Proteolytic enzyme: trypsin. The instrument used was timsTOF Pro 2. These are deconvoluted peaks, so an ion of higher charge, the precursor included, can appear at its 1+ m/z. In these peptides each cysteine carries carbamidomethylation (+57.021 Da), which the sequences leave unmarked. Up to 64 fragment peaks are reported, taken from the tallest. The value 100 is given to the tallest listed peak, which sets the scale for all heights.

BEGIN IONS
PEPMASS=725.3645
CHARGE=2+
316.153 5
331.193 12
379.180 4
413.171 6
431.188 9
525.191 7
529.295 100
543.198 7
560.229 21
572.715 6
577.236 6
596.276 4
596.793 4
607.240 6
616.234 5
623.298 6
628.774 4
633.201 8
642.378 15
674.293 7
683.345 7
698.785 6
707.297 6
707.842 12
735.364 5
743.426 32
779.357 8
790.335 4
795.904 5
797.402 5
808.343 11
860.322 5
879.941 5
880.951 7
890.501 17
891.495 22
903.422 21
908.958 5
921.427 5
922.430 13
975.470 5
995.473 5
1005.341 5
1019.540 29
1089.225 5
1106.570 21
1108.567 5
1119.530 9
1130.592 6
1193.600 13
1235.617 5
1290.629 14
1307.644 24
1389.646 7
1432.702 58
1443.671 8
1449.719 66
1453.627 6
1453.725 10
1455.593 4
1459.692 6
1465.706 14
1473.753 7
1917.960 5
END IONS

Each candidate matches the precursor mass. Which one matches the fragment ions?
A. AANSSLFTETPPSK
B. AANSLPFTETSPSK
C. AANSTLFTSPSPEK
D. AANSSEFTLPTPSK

Option D, AANSSEFTLPTPSK. Matching b and y ions: 9 for A, 5 for B, 3 for C and 15 for D.

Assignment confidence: high
Peaks accounted for:
- y3, 331.19
- y5, 529.30
- y6, 642.38
- y7, 743.43
- y8, 890.50
- y9, 1019.54
- y10, 1106.57
- y11, 1193.60
- y12, 1307.64
- b5, 431.19
- b6, 560.23
- b7, 707.30
- b8, 808.34
- b9, 921.43
- b11, 1119.53
- y12-NH3, 1290.63
- b5-H2O, 413.17
- b6-NH3, 543.20
- b8-H2O, 790.34
- b9-H2O, 903.42
- parent, 1449.72